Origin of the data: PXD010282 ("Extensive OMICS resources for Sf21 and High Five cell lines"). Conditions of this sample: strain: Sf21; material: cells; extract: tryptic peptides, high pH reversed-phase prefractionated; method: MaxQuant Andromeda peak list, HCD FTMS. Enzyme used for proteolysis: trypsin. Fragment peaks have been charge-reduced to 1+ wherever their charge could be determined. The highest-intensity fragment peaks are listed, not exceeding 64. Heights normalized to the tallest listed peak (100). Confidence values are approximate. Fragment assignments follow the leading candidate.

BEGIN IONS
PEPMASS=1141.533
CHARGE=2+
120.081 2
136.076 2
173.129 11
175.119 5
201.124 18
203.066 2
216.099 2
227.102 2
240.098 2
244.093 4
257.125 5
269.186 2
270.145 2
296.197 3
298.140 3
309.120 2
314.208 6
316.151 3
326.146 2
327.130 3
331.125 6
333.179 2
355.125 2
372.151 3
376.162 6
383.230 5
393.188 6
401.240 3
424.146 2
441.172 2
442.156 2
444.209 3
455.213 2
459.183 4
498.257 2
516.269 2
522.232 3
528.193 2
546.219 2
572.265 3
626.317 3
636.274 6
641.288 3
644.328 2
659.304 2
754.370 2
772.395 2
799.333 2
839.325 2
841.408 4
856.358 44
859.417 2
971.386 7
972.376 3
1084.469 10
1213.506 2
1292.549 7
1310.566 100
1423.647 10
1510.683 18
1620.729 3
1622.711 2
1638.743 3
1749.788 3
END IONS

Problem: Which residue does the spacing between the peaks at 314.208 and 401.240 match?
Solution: A gap of 87.032 fits serine (S), residue mass 87.032.

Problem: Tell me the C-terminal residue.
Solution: Arginine, R.

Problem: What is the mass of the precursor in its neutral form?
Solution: Multiplying (m/z − 1.00728) by 2 gives a neutral mass of 2281.051 Da.

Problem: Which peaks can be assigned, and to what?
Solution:
175.119 y1+
393.188 y2+
522.232 y3+
636.274 y4+
799.333 y5+
856.358 y6+
971.386 y7+
1084.469 y8+
1213.506 y9+
1310.566 y10+
1423.647 y11+
1510.683 y12+
1638.743 y13+
201.124 b2+
314.208 b3+
401.240 b4+
516.269 b5+
644.328 b6+
859.417 b8+
376.162 y2-NH3+
839.325 y6-NH3+
1292.549 y10-H2O+
1620.729 y13-H2O+
1749.788 y14-NH3+
296.197 b3-H2O+
383.230 b4-H2O+
498.257 b5-H2O+
626.317 b6-H2O+
754.370 b7-H2O+
841.408 b8-H2O+
173.129 a2+
203.066 internal SD
216.099 internal QS
227.102 internal PE
244.093 internal DQ
257.125 internal QQ
298.140 internal LSD-H2O
316.151 internal LSD
331.125 internal SDQ
372.151 internal DQQ
444.209 internal LSDQ
455.213 internal PELD
459.183 internal SDQQ
136.076 Imm-Y

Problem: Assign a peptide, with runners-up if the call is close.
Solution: SLLSDQQSLPELDGYNEW(diox)R, highly likely, 90%

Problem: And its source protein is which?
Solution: Alpha-(1,6)-fucosyltransferase isoform X1 (LOC118267390, A0A9R0DN98, Spodoptera frugiperda), residues 163 to 181; the same sequence is also encoded elsewhere (other genes: 2).

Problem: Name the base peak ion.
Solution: For m/z 1310.566, the assignment is y10+: the last 10 residues (PELDGYNEWR), charge 1+.

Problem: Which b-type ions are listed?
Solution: b2, b3, b4, b5, b6 and b8.